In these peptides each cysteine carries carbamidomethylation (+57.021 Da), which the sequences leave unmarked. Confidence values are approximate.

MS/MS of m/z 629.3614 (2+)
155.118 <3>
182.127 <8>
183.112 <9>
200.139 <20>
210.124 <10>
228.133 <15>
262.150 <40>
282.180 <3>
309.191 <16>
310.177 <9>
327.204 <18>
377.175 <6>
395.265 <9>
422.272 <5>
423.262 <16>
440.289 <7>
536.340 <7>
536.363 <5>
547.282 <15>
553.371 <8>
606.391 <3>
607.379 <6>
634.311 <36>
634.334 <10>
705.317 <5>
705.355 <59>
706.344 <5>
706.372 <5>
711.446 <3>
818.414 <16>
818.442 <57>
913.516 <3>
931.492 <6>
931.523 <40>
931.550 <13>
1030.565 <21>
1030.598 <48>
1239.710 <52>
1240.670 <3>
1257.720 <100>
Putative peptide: QVVILASGLDSR
ID confidence: 0.99
Not ruled out: none
PTMs: none | Monoisotopic mass: 1256.7089 Da | Error: -0.5 ppm | Bond coverage: 8 of 11 | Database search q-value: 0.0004
Annotation:
ion	m/z
p	1257.72
y7	705.36
y8	818.44
y10	1030.60
y9	931.52
y2	262.15
y6	634.31
a2	200.14
b3	327.20
b4-NH3	423.26
b3-H2O	309.19
b2	228.13
y5	547.28
b2-H2O	210.12
b3-NH3	310.18
b5	553.37
b4	440.29
b5-NH3	536.34
b6-NH3	607.38
y3	377.18
b4-H2O	422.27
b6-H2O	606.39
y9-H2O	913.52
b7	711.45

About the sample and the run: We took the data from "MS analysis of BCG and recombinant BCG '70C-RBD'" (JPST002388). Sample conditions: organism: Mycobacterium bovis BCG; medium: Sauton medium; extract: SDS-PAGE gel band, in-gel trypsin digest. Protease: trypsin. Spectra were acquired on TripleTOF 5600.